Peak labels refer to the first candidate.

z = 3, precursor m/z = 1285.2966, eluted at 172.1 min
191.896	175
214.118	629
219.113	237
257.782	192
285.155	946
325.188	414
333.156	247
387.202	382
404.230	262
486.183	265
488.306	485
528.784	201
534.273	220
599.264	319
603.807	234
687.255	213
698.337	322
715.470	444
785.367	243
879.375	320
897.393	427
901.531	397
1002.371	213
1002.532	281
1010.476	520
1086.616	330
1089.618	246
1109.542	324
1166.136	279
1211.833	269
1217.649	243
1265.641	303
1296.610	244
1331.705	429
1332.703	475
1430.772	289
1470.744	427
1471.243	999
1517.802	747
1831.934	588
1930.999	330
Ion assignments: [(488.306, "y4+"), (715.470, "y6+ +KV"), (901.531, "y8+ +AD"), (1086.616, "y10+ +NA"), (1217.649, "y11+ +M"), (1331.705, "y12+ +N"), (1430.772, "y13+ +V"), (1517.802, "y14+ +S"), (1831.934, "y16+ +WQ"), (1930.999, "y17+ +V"), (1470.744, "y27++"), (214.118, "b2+ +VN"), (285.155, "b3+ +A"), (219.113, "internal AF"), (325.188, "internal PIN"), (333.156, "internal NAF"), (486.183, "internal PDSGE"), (599.264, "internal PDSGEI"), (1332.703, "y12+ 13C"), (1471.243, "y27++ 13C")]
Shortlist: {"VNAFYDGFPINSPDSGEIVWQSVNMNAADKVEVLK": "90%"}
Mods: none
Elemental formula: C173H261N43O55S
Cleavages seen: 13 of 34
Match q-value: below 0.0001
From protein: Ferric siderophore receptor, putative, TonB receptor family (CT1953, Q8KB41)
Organism: Chlorobaculum tepidum
Neutral mass: 3852.868 Da

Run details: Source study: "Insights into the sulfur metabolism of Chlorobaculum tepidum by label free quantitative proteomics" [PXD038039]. Organism of origin: Chlorobaculum tepidum TLS. Recorded for this sample: material: whole cell lysate; time: 20 hours post incubation. Proteins were subjected to digestion with trypsin. Tandem mass spectra were obtained by HCD.